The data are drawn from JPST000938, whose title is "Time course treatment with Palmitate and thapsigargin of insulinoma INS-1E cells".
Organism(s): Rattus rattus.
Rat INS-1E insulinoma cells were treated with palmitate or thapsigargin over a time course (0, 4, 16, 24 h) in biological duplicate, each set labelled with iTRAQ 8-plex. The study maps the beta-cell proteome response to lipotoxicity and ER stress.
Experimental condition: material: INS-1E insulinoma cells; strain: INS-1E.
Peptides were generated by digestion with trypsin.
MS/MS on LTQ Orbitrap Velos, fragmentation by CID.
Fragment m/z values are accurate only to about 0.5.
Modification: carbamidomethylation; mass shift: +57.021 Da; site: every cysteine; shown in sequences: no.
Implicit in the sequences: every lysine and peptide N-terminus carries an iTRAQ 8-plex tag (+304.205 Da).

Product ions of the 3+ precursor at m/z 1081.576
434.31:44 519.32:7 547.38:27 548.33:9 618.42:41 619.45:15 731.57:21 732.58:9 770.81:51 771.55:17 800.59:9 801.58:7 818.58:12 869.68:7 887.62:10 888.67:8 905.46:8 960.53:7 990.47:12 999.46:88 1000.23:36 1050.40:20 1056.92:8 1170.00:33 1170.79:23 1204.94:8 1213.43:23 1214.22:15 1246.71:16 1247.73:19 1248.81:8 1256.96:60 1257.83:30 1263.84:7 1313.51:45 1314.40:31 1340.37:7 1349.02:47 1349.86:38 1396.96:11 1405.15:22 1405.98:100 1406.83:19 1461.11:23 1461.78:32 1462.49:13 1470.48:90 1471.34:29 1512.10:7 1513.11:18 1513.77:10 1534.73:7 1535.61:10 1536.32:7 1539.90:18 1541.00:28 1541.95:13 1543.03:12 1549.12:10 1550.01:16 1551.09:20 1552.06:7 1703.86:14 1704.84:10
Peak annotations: 434.31 b1; 519.32 a2; 547.38 b2; 548.33 b2+i; 618.42 b3; 619.45 b3+i; 731.57 b4; 732.58 b4+i; 770.81 y9^2; 800.59 b5-H2O; 818.58 b5; 887.62 b6-H2O; 905.46 b6; 999.46 y13^2; 1056.92 y14^2; 1170.00 y16^2; 1213.43 y17^2; 1246.71 b9; 1247.73 y18-H2O^2; 1256.96 y18^2; 1263.84 y7; 1313.51 y19^2; 1349.02 y20^2; 1396.96 b19-H2O^2 or y21-NH3^2; 1405.15 y21^2; 1405.98 b19^2; 1470.48 b20^2; 1534.73 b21^2; 1539.90 y9; 1703.86 b13; 1704.84 b13+i
Match: ELALSSPEDLTQDFEELKREER
Certainty: fairly confident, 90%
Also possible: n/a
Mods: only the fixed ones
Monoisotopic mass: 3241.6928 Da
Matched intensity: 62%
Bonds covered: 13 of 21
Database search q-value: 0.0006
Observed mass: 3241.706 Da
Order taken from the database: P7-E8, L10-D13, F14-E15, E16-R19